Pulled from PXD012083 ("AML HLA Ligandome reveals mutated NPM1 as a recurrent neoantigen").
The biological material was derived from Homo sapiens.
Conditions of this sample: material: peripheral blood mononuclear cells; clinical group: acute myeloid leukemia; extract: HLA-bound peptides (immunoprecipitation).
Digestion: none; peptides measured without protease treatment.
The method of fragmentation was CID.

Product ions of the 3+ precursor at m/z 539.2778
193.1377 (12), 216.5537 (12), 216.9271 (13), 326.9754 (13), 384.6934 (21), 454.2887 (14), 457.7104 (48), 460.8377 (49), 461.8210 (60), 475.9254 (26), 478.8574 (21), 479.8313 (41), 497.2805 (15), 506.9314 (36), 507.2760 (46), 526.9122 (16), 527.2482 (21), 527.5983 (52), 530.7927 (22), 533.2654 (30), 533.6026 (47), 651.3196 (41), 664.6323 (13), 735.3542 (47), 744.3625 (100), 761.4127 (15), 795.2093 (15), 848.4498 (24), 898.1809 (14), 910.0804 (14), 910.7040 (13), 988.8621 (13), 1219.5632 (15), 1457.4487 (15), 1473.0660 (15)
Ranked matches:
1. KWTSQHSNTQTLGK (very likely)
Theoretical neutral mass: 1614.8114 Da; Bond coverage: 5 of 13; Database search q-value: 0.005; Source protein: La-related protein 1 (LARP1, Q6PKG0); Protein positions: 1083-1096; Protein's organism: Homo sapiens; Measured neutral mass: 1614.812 Da
Labelled peaks:
mz,ion
384.6934,b6^2
527.2482,b9-17^2
533.2654,precursor-18^3
533.6026,precursor-17^3
651.3196,y12^2
735.3542,b13^2
744.3625,y13^2
761.4127,y7
848.4498,y8